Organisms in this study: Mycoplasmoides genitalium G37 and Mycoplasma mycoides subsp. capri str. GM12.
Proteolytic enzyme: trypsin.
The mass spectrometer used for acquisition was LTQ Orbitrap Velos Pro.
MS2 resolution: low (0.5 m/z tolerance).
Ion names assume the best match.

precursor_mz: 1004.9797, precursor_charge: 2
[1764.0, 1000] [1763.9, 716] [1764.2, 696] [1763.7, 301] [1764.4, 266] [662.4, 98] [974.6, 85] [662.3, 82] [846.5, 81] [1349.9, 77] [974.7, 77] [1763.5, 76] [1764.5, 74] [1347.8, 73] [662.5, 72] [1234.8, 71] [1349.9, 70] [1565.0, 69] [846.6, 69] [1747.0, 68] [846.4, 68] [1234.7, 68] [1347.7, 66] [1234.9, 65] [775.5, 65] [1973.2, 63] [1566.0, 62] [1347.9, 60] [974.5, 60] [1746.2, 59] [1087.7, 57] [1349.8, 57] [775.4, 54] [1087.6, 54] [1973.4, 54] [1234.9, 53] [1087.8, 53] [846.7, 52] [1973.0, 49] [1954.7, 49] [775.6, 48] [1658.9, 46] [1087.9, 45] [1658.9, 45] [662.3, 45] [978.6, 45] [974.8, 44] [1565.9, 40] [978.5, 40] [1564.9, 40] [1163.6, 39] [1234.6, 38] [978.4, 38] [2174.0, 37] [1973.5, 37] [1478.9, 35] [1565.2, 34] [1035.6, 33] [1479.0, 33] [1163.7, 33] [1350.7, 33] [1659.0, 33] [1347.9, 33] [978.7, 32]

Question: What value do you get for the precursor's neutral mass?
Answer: 2007.945 Da = 2 × (m/z − 1.00728).

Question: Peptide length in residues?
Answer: The peptide is 18 residues long.

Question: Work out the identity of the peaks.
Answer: y6 at 662.4; y7 +I at 775.6; y8 +A at 846.5; y9 +Q at 974.6; y10 +L at 1087.7; y11 +F at 1234.9; y12 +D at 1349.9; y13 +E at 1478.9; y16 +PST at 1764.0; b9 at 1035.6; b10 +Q at 1163.6; b11 +A at 1234.6; b12 +I at 1347.8; b15-18 at 1658.9

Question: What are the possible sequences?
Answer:
1. MNPSTEDFLQAIETVDAK [99%]

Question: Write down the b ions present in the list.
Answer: b9, b10, b11 and b12.

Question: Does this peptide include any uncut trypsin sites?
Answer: No missed cleavages.

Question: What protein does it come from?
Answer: DAK2 domain fusion YloV family protein (TS59_0528, A0AAE2JSV3, Mycoplasma mycoides), residues 362 to 379.

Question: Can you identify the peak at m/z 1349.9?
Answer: The signal at m/z 1349.9 is annotated y12: the last 12 residues (DFLQAIETVDAK), charge 1+.